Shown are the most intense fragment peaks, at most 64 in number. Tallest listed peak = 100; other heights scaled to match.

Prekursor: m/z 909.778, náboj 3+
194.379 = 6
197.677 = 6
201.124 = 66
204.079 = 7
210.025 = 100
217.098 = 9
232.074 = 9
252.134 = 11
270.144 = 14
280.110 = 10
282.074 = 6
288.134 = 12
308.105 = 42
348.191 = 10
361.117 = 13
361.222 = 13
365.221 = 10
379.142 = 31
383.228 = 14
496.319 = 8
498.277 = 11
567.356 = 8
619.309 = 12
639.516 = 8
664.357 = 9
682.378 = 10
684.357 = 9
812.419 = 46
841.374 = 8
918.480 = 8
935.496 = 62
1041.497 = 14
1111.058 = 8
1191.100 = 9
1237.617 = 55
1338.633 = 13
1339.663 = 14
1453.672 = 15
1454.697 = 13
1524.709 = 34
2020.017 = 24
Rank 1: SIFC[+57.0215]AEPATLLADTPVNDGAWHSVR, 0.99
Mods: carbamidomethylation on C4
Elemental formula: C120H183N33O38S
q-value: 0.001
From protein: Neurexin-1 (NRXN1, Q9ULB1)
Position in protein: 94-118
Measured neutral mass: 2726.312 Da
Specificity: one end was not made by the enzyme
Stretches of unproven order: S1-I2, C4-E6, P7-L11, P15-V16, N17-D18, G19-A20, S23-R25
What each peak is:
194.379 = 6 "?"
197.677 = 6 "?"
201.124 = 66 "b2"
204.079 = 7 "int. C[+57.0215]A-CO"
210.025 = 100 "?"
217.098 = 9 "?"
232.074 = 9 "int. C[+57.0215]A"
252.134 = 11 "int. PAT-H2O"
270.144 = 14 "int. PAT"
280.110 = 10 "int. FC[+57.0215]-CO"
282.074 = 6 "?"
288.134 = 12 "?"
308.105 = 42 "int. FC[+57.0215]"
348.191 = 10 "b3"
361.117 = 13 "int. C[+57.0215]AE"
361.222 = 13 "y3"
365.221 = 10 "?"
379.142 = 31 "int. FC[+57.0215]A"
383.228 = 14 "int. PATL"
496.319 = 8 "?"
498.277 = 11 "y4"
567.356 = 8 "?"
619.309 = 12 "y11++"
639.516 = 8 "?"
664.357 = 9 "?"
682.378 = 10 "?"
684.357 = 9 "y5"
812.419 = 46 "y7"
841.374 = 8 "?"
918.480 = 8 "?"
935.496 = 62 "?"
1041.497 = 14 "y9"
1111.058 = 8 "?"
1191.100 = 9 "?"
1237.617 = 55 "y11"
1338.633 = 13 "y12"
1339.663 = 14 "?"
1453.672 = 15 "y13"
1454.697 = 13 "?"
1524.709 = 34 "y14"
2020.017 = 24 "y19"

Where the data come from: Sample source (organism): Homo sapiens. Sample conditions: material: cerebrospinal fluid. The digesting enzyme was trypsin. Which instrument? Q Exactive. The peak lists were processed by MaxQuant, which moves fragments of known charge to their 1+ m/z.